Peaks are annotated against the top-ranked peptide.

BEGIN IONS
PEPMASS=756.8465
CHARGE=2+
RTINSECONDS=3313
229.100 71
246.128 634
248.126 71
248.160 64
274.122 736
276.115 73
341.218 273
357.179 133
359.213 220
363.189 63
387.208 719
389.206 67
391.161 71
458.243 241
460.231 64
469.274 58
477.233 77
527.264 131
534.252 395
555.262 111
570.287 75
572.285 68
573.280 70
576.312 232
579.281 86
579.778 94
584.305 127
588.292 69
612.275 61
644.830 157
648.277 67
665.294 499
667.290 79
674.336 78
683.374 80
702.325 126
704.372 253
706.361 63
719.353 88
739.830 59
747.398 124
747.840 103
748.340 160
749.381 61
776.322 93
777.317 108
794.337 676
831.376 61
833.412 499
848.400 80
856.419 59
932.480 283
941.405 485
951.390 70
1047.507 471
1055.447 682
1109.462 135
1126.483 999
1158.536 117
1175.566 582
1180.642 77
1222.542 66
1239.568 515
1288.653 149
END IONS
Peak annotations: 248.16 y2, 363.19 y3, 477.23 y4, 534.25 y5, 665.29 y6, 794.34 y7, 941.41 y8, 1055.45 y9, 1126.48 y10, 1239.57 y11, 274.12 b2, 387.21 b3, 458.24 b4, 572.29 b5, 719.35 b6, 848.40 b7, 776.32 y7-H2O, 777.32 y7-NH3, 1109.46 y10-NH3, 1222.54 y11-NH3, 555.26 b5-NH3, 702.33 b6-NH3, 831.38 b7-NH3, 246.13 a2, 359.21 a3, 747.84 parent-H2O 2+, 748.34 parent-NH3 2+, 391.16 int(NFE)
Peptide call: C(+57.02)LIANFEMGNDTK [very high]
Formula: C63H101N17O22S2 | Share of listed intensity explained: 62% | Bond coverage: 10 of 12 | Observed mass: 1511.678 Da

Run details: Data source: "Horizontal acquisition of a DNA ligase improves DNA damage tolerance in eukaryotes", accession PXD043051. The biological material was derived from Adineta vaga. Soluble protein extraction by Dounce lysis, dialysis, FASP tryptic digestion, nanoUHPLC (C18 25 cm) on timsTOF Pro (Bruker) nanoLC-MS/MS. The sample: material: whole animal soluble protein extract. The protein sample was treated with trypsin for digestion. The mass spectrometer used for acquisition was timsTOF Pro.